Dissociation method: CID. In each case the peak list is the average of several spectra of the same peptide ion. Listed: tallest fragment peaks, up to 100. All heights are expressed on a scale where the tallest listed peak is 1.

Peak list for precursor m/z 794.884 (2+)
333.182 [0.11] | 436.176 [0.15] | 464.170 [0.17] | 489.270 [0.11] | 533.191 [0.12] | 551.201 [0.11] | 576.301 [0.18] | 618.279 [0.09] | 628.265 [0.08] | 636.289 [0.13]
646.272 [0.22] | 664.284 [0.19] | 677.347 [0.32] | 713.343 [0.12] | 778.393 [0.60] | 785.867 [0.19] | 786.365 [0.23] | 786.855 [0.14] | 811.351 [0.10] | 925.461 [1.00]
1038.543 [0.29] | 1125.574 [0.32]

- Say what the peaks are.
  y_3	333.18
y_5	489.27
y_6	576.30
y_7	677.35
y_8	778.39
y_9	925.46
y_10	1038.54
y_11	1125.57
y_15++	713.34
b_5	464.17
b_6	551.20
b_7	664.28
b_8	811.35
b_6-H2O	533.19
b_7-H2O	646.27
a_5	436.18
a_7	636.29
precursor-H2O++	785.87
precursor-NH3++	786.37
precursor-NH3++ isotope	786.86

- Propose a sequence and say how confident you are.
  #1 YGN(deam)GASIFTTSGVSAR (confidence 99%)

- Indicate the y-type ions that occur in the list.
  y3, y5, y6, y7, y8, y9, y10, y11 and y15.

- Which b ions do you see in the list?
  b5, b6, b7 and b8.

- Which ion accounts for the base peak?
  The peak at m/z 925.461 is y_9: the last 9 residues (FTTSGVSAR), charge 1+.